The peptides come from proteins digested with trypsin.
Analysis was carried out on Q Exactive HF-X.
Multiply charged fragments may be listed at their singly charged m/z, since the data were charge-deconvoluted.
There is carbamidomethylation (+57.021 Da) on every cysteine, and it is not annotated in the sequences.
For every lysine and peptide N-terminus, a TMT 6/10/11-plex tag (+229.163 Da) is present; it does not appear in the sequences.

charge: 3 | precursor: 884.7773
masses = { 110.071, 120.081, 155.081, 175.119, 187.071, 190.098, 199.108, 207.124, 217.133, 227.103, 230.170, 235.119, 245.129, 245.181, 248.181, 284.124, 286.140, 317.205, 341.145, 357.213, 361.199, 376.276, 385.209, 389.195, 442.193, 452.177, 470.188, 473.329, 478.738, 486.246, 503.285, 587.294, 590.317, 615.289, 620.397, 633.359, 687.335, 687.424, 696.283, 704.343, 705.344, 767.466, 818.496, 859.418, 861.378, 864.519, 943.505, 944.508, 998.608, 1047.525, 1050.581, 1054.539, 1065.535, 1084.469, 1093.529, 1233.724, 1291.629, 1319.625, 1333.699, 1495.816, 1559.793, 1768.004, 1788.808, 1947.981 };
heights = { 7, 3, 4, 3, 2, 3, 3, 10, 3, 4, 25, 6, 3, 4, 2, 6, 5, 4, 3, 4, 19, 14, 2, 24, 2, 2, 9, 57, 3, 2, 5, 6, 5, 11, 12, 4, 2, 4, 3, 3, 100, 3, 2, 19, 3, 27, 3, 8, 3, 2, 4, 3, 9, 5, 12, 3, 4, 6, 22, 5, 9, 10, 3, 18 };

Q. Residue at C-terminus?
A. Lysine, symbol K.

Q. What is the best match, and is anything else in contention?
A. CLSDPGPHPEPGEGEPFFPK (prob. 99%)

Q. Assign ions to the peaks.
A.
110.071: H immonium
120.081: F immonium
155.081: int. PG
187.071: int. GE
199.108: int. PE-CO
207.124: int. PH-CO
217.133: int. PF-CO
227.103: int. PE
230.170: cleaved tag
235.119: int. PH
245.129: int. PF
284.124: int. EPG
341.145: int. PGEG
376.276: y1
389.195: int. PGPH
470.188: int. PGEGE
473.329: y2
486.246: int. PGPHP
503.285: b2
590.317: b3
615.289: int. PGPHPE
620.397: y3
687.335: b4-H2O
705.344: b4
767.466: y4
859.418: b6
864.519: y5
1050.581: y7
1065.535: a8
1093.529: b8
1291.629: a10
1319.625: b10
1333.699: y10
1559.793: y12
1788.808: b15
1947.981: y16